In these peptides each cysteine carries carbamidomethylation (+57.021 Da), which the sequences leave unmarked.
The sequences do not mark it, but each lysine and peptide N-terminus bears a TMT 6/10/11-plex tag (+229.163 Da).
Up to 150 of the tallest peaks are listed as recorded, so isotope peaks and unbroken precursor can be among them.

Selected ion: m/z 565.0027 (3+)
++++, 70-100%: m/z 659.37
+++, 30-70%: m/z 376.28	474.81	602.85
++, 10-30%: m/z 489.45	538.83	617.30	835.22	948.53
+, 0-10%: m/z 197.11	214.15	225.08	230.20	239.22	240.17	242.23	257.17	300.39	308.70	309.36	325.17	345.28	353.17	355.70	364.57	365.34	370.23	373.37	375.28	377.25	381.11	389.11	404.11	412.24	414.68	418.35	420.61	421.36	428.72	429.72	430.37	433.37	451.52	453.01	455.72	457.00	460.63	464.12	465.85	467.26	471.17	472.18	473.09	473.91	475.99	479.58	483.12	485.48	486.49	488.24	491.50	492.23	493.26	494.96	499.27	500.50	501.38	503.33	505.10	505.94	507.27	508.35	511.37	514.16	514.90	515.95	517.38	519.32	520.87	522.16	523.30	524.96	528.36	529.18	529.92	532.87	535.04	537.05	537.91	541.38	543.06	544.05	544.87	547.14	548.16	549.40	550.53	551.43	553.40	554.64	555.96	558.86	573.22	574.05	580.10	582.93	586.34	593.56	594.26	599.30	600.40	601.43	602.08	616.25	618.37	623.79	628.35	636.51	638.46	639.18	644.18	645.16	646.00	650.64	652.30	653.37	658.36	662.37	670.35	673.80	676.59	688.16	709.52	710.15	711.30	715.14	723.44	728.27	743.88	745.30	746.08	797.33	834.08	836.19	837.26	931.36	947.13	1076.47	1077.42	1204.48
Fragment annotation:
y_3²⁺: 309.36
y_4²⁺: 373.37
y_1: 376.28
y_1 isotope: 377.25
b_5²⁺: 418.35
b_6²⁺: 474.81
y_2: 489.45
b_7²⁺: 538.83
b_8²⁺: 602.85
y_3: 617.30
y_3 isotope: 618.37
b_9²⁺: 659.37
b_4: 688.16
y_4: 745.30
b_5: 835.22
b_5 isotope: 836.19
b_6: 948.53
b_7: 1076.47
b_7 isotope: 1077.42
Call: ELTDFLQQLK
Assignment confidence: firm
Modifications: only the fixed ones; Chemical formula: C72[13C]8H131N15[15N]2O22; Calculated mass: 1691.9864 Da; Organism: Mus musculus; Precursor neutral mass: 1691.986 Da; Order not fixed by the main ion series: E1-D4

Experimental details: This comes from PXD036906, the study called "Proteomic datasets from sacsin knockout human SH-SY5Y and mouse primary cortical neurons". The sample was prepared from Mus musculus. The digest was prepared with trypsin. Fragmentation = CID. Fragment m/z values are accurate only to about 0.5.